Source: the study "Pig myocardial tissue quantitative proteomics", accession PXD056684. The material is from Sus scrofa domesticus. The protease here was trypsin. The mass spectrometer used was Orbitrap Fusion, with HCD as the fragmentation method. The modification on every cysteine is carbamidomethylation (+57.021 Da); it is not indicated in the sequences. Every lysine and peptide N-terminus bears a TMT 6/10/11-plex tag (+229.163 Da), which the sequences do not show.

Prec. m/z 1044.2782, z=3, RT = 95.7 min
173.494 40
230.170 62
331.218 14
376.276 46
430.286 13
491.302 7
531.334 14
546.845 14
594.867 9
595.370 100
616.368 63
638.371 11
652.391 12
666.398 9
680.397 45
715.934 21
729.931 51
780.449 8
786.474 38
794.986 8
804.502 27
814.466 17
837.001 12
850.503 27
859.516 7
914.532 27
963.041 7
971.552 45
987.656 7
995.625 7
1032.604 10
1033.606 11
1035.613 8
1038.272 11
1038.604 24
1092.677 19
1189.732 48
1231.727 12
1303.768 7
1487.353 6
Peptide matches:
  TVTVKEDQVLQQNPPKFDK 0.99
Modifications: only the fixed ones
Calculated mass: 3129.8209 Da
Explained intensity: 82%
Bonds covered: 16 of 18
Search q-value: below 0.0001
Observed mass: 3129.813 Da
Ion assignments: cleaved tag (230.170) | b1 (331.218) | y1 (376.276) | b2 (430.286) | y2 (491.302) | b3 (531.334) | y5++ (546.845) | y6++ (595.370) | b7++ (616.368) | y3 (638.371) | y7++ (652.391) | b8++ (680.397) | b9++ (729.931) | y9++ (780.449) | b10++ (786.474) | int(PPKFD) (814.466) | b11++ (850.503) | b12++ (914.532) | b13-NH3++ (963.041) | b13++ (971.552) | b5 (987.656) | y4 (995.625) | precursor-H2O+++ (1038.272) | precursor-NH3+++ (1038.604) | y5 (1092.677) | y6 (1189.732) | b7 (1231.727) | y7 (1303.768)